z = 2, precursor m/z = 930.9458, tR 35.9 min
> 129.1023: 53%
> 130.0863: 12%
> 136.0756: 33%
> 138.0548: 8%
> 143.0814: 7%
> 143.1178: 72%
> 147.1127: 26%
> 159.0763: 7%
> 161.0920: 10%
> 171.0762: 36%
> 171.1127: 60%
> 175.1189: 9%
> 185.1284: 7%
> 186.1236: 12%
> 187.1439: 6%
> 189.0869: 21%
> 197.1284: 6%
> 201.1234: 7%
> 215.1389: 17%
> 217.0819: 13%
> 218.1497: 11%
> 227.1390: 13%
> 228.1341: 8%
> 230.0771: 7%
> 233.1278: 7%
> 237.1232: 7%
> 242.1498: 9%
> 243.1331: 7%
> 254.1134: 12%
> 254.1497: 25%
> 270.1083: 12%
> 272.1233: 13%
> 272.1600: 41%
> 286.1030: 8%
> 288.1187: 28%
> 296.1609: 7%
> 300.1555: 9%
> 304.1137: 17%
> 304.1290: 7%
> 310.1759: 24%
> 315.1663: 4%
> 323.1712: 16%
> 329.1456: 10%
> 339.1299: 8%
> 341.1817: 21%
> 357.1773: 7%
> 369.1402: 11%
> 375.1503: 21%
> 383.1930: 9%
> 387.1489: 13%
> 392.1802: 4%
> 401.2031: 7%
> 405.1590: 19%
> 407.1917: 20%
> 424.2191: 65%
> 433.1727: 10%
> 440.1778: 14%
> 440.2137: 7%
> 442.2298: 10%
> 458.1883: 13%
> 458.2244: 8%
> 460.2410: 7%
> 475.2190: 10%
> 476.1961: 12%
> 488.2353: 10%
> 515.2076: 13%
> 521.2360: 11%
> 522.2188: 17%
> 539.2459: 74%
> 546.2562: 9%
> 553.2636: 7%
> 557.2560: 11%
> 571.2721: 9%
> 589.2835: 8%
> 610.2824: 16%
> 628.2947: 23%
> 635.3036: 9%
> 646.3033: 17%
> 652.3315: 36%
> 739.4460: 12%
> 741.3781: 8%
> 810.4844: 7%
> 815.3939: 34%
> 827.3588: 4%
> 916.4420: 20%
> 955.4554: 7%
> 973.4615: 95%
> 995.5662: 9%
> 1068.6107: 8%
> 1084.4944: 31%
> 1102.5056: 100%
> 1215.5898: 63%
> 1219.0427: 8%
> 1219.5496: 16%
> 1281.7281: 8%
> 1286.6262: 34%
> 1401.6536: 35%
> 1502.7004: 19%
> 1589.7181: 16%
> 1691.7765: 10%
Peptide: GITSTDAIEGTYLDNYK
Confidence in the match: confident, 99%
Mods: none
Elemental formula: C81H125N19O31
Precursor error: -1.0 ppm
Matched intensity: 75%
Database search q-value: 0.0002
Organism: Roseburia intestinalis
Peak annotations:
y1-H2O 129.1023
y1-NH3 130.0863
imm(Y) 136.0756
a2 143.1178
y1 147.1127
internal GT 159.0763
internal TS-CO 161.0920
internal TS-H2O 171.0762
b2 171.1127
internal AI 185.1284
internal IT-CO 187.1439
internal TS 189.0869
internal IT-H2O 197.1284
internal IT 215.1389
internal TD 217.0819
internal DN 230.0771
internal IE 243.1331
b3-H2O 254.1497
internal TDA-H2O 270.1083
b3 272.1600
internal STD-H2O 286.1030
internal TDA 288.1187
internal DAI 300.1555
internal STD 304.1137
y2 310.1759
b4-H2O 341.1817
internal STDA 375.1503
internal YLD 392.1802
internal TDAI 401.2031
internal TSTD 405.1590
y3-NH3 407.1917
y3 424.2191
b5-H2O 442.2298
b5 460.2410
y4-H2O 521.2360
y4-NH3 522.2188
y4 539.2459
b6-H2O 557.2560
b7-H2O 628.2947
y5-NH3 635.3036
b7 646.3033
y5 652.3315
b8-H2O 741.3781
y6 815.3939
y7 916.4420
y8-H2O 955.4554
y8 973.4615
y9-H2O 1084.4944
y9 1102.5056
y10 1215.5898
y11 1286.6262
y12 1401.6536
y13 1502.7004

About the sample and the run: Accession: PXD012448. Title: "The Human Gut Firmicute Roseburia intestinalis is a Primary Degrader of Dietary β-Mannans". Sample: Roseburia intestinalis L1-82. The protease used was trypsin. The peptide ions were fragmented by HCD; the mass spectrometer was Q Exactive.